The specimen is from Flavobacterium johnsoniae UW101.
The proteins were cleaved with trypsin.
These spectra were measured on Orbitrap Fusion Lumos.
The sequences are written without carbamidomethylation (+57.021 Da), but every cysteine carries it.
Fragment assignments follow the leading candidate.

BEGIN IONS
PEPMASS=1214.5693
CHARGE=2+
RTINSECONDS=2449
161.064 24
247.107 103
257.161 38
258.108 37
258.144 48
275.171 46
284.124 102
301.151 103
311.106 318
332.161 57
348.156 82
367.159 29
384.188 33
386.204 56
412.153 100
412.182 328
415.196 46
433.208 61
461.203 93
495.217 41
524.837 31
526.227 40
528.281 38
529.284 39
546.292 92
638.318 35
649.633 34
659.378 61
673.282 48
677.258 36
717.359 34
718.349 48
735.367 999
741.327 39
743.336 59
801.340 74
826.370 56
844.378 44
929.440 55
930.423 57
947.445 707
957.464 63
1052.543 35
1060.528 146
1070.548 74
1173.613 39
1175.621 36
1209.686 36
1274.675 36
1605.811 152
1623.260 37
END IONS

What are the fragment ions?
735.367 -> y6, 947.445 -> y8, 412.182 -> int PGEQ, 311.106 -> b2, 1605.811 -> y14, 1060.528 -> y9, 247.107 -> b2-64, 284.124 -> int PGE, 412.153 -> b3, 461.203 -> int PSFE, 546.292 -> int PAYTL, 348.156 -> b3-64, 659.378 -> int PAYTLI, 433.208 -> int PAYT, 332.161 -> int PAY, 930.423 -> y8-17, 386.204 -> y3-18, 929.440 -> y8-18, 673.282 -> int PDPSFE, 258.144 -> y2-17, 275.171 -> y2, 1173.613 -> y10, 257.161 -> y2-18, 258.108 -> int EQ, 677.258 -> b6-18, 638.318 -> y5, 717.359 -> y6-18

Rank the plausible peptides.
* M[+15.9949]YTPGEQPAYTLIPDPSFEQK	0.99

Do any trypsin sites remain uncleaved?
None present.

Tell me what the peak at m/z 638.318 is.
m/z 638.318 represents y5, namely the last 5 residues (SFEQK), charge 1+.

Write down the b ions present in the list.
b2 and b3.

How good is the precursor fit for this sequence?
The error is -2.6 ppm, given a calculated m/z of 1214.5725.